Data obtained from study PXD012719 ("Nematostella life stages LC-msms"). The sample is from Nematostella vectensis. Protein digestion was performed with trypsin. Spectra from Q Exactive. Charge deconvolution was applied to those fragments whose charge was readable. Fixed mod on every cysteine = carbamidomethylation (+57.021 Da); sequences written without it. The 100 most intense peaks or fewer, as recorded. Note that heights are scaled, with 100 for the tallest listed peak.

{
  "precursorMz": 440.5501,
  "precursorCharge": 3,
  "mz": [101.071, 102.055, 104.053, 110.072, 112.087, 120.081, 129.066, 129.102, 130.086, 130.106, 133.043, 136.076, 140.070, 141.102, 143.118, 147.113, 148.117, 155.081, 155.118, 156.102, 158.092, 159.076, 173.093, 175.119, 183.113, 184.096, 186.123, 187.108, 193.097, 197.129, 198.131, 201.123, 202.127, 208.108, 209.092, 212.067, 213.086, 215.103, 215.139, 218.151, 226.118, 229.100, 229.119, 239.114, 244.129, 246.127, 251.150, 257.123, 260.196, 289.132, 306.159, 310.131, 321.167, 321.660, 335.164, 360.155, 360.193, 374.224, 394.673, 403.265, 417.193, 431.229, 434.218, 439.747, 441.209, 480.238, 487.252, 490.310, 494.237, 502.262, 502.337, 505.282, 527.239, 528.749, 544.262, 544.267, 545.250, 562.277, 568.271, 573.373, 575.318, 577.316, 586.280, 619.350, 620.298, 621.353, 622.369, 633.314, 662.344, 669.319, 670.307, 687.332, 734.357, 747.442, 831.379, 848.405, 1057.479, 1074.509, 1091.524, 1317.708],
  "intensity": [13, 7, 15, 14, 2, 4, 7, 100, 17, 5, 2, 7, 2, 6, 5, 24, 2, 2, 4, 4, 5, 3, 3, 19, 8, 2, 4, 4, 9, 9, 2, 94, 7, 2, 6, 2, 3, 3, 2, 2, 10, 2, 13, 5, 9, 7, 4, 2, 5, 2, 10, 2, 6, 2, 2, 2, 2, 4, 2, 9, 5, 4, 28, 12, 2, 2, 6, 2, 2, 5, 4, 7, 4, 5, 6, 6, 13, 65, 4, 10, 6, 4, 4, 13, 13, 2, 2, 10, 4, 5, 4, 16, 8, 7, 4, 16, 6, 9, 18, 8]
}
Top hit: DLDKNTAQQMR (confidence 99%)
Mods: none; Formula: C52H90N18O20S; Theoretical neutral mass: 1318.6299 Da; Mass error: -1.1 ppm; Bond coverage: 8 of 10; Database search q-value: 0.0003; Organism: Nematostella vectensis; Order not shown by the fragments: D1-L2, D3-K4
Ions assigned:
| m/z | ion |
|---|---|
| 101.07 | imm. Q |
| 104.05 | imm. M |
| 112.09 | imm. R-NH3 |
| 155.08 | int(TA-H2O) |
| 158.09 | y1-NH3 |
| 173.09 | int(TA) |
| 175.12 | y1 |
| 201.12 | a2 |
| 202.13 | a2 isotope |
| 229.12 | b2 |
| 244.13 | int(DK) |
| 257.12 | int(QQ) |
| 289.13 | y2-NH3 |
| 306.16 | y2 |
| 335.16 | b6-H2O++ |
| 417.19 | y3-NH3 |
| 434.22 | y3 |
| 480.24 | y8-NH3++ |
| 544.27 | y4-H2O |
| 545.25 | y4-NH3 |
| 562.28 | y4 |
| 568.27 | b5-H2O |
| 586.28 | b5 |
| 633.31 | y5 |
| 669.32 | b6-H2O |
| 670.31 | b6-NH3 |
| 687.33 | b6 |
| 734.36 | y6 |
| 831.38 | y7-NH3 |
| 848.41 | y7 |
| 1074.51 | y9-NH3 |
| 1091.52 | y9 |